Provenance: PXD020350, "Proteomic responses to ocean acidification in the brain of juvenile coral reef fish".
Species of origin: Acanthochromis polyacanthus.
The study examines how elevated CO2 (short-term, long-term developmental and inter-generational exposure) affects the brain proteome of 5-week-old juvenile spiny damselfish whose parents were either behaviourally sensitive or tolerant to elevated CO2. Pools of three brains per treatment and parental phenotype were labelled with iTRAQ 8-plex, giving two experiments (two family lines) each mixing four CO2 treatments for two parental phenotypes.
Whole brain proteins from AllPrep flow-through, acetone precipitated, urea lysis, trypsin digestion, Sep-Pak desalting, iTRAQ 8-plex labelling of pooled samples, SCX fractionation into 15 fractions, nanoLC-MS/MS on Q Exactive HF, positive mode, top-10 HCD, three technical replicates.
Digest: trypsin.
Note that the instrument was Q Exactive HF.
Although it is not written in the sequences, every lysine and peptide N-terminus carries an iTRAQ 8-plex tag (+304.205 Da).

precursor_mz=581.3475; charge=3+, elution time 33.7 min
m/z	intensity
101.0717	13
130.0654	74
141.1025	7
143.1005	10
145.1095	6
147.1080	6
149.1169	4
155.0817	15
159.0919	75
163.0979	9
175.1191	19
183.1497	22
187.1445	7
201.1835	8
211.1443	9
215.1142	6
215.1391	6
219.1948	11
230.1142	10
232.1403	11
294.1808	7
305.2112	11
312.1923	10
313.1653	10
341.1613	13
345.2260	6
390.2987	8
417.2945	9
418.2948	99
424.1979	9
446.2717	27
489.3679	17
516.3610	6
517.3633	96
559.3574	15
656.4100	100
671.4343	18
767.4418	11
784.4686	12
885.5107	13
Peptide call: LVPGWTQPITIGR (very high)
Modifications: only the fixed ones
Share of listed intensity explained: 79%
Backbone bonds with an ion: 11 of 12
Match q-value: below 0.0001
Source protein: Isocitrate dehydrogenase [NADP] (A0A3Q1G8R7)
Protein positions: 161-173
Neutral mass: 1741.021 Da
Residues the ladder does not order: P3-G4
Peak assignments:
101.0717	13	imm(Q)
130.0654	74	unknown
141.1025	7	unknown
143.1005	10	unknown
145.1095	6	unknown
147.1080	6	unknown
149.1169	4	unknown
155.0817	15	internal PG
159.0919	75	imm(W)
163.0979	9	unknown
175.1191	19	y1
183.1497	22	internal PI-CO
187.1445	7	internal IT-CO
201.1835	8	unknown
211.1443	9	internal PI
215.1142	6	y2-NH3
215.1391	6	internal IT
219.1948	11	unknown
230.1142	10	internal TQ
232.1403	11	y2
294.1808	7	internal PIT-H2O
305.2112	11	cleaved tag
312.1923	10	internal PIT
313.1653	10	unknown
341.1613	13	internal PGW
345.2260	6	y3
390.2987	8	a1
417.2945	9	unknown
418.2948	99	b1
424.1979	9	unknown
446.2717	27	y4
489.3679	17	a2
516.3610	6	unknown
517.3633	96	b2
559.3574	15	y5
656.4100	100	y6
671.4343	18	b4
767.4418	11	y7-NH3
784.4686	12	y7
885.5107	13	y8